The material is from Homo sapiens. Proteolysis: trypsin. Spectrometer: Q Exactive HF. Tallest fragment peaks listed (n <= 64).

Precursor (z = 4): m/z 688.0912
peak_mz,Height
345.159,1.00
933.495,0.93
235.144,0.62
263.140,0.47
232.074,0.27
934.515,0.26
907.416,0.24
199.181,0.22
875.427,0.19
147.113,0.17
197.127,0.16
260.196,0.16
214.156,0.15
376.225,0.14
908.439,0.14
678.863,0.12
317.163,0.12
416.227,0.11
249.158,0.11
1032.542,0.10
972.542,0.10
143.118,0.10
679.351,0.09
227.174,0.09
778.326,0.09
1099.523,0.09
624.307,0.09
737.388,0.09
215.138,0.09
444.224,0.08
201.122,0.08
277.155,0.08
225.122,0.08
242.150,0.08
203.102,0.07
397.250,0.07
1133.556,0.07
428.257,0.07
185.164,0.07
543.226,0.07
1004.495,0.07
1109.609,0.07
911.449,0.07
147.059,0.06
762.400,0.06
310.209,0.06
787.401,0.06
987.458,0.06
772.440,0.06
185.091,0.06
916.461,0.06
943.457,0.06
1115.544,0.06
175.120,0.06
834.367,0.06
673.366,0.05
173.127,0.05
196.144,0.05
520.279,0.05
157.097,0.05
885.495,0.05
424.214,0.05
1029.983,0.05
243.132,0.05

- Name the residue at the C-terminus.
  Lysine, symbol K.

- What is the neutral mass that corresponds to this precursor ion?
  Applying (m/z − 1.00728) × 4 yields 2748.336 Da.

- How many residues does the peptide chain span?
  Peptide length = 23 residues.

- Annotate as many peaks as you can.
  y_1+ +K 147.113
y_2+ +L 260.196
y_3+ +H 397.250
y_5+ +EF 673.366
y_6+ +V 772.440
y_8+ +SL 972.542
y_9+ +H 1109.609
y_10+++ +H 416.227
y_14++ 907.416
y_17++ +SSA 1029.983
b_2+ +VY 263.140
b_3+ +L 376.225
y_14-CH4SO++ 875.427
a_2+ 235.144

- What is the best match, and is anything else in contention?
  #1 VYLLTTSSAPYC[Carbamidomethyl]M[Oxidation]HHSLVEFHLK: 99%

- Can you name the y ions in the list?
  y1, y2, y3, y5, y6, y8, y9, y10, y14 and y17.